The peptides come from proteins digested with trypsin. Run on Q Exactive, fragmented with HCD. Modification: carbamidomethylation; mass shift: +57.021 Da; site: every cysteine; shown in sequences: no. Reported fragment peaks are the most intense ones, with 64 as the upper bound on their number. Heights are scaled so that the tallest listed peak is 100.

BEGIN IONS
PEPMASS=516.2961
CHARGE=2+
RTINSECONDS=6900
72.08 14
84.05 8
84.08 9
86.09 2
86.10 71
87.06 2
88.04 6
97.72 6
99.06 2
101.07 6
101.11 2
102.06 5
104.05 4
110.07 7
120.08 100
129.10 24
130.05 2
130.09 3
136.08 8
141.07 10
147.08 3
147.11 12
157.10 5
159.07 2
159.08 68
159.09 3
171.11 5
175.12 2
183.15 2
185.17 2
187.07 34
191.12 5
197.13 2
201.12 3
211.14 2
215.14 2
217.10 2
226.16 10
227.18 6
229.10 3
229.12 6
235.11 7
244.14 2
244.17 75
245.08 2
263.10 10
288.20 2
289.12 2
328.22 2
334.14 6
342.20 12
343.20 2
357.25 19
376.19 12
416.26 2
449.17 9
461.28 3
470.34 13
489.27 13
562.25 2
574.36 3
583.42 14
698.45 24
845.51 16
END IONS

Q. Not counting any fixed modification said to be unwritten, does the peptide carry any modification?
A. No modifications to list.

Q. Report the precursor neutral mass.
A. With 1.00728 as the proton mass, (m/z − 1.00728) × 2 = 1030.578 Da.

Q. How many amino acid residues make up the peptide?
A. 9 residues in total.

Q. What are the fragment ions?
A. 84.08 -> imm. K-NH3, 86.10 -> imm. L/I, 88.04 -> a1, 101.11 -> imm. K, 120.08 -> imm. F, 129.10 -> y1-H2O, 130.09 -> y1-NH3, 147.11 -> y1, 159.08 -> a2, 183.15 -> internal-LP-CO, 187.07 -> b2, 201.12 -> internal-DI-CO, 211.14 -> internal-LP, 226.16 -> y2-H2O, 227.18 -> internal-II, 229.12 -> internal-DI, 235.11 -> internal-FD-CO, 244.17 -> y2, 263.10 -> internal-FD, 334.14 -> b3, 342.20 -> internal-DII, 357.25 -> y3, 376.19 -> internal-FDI, 449.17 -> b4, 470.34 -> y4, 489.27 -> internal-FDII, 562.25 -> b5, 583.42 -> y5, 698.45 -> y6, 845.51 -> y7

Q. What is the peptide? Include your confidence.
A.
#1 DAFDIILPK (confidence 0.99)

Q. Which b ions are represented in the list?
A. b2, b3, b4 and b5.

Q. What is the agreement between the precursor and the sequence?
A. m/z calculated: 516.2922. Resulting error: +7.5 ppm.